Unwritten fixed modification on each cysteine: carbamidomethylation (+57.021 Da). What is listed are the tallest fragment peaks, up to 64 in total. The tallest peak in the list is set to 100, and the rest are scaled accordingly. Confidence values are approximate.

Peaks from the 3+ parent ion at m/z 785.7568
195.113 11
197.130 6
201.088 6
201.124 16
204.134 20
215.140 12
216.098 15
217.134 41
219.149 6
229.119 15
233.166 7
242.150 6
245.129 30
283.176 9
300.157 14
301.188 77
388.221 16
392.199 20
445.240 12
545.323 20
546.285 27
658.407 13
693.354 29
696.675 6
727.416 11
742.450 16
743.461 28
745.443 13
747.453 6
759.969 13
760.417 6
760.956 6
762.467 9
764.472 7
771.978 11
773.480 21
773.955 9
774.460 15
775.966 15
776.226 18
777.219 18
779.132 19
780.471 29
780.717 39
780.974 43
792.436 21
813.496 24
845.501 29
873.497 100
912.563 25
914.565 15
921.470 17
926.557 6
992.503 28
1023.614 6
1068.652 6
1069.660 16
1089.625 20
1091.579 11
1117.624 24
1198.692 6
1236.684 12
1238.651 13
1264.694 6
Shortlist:
* IQRFLSQPFFVAEVFTGSPGK, confident
Elemental formula: C112H167N27O29
Precursor mass error: +2.7 ppm
Intensity explained: 48%
Bond coverage: 16 of 20
Neutral mass: 2354.249 Da
Peak annotations: 204.134 y2; 242.150 b2; 283.176 y3-H2O; 300.157 int. VAE; 301.188 y3; 388.221 y4; 392.199 int. PFF; 445.240 y5; 545.323 b4; 546.285 y6; 658.407 b5; 693.354 y7; 727.416 b6-H2O; 745.443 b6; 792.436 y8; 845.501 a7; 873.497 b7; 921.470 y9; 992.503 y10; 1089.625 a9; 1091.579 y11; 1117.624 b9; 1238.651 y12; 1264.694 b10

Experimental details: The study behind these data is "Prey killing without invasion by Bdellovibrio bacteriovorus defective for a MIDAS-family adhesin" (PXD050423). Proteomics of empty E. coli prey bdelloplasts left after predation by a Bdellovibrio bacteriovorus mutant lacking the MIDAS adhesin gene bd0875. The aim was to show that predator proteins secreted during failed invasion remain in the dead prey. A single enriched sample was analysed. The protease used was trypsin. Setup: Q Exactive, HCD.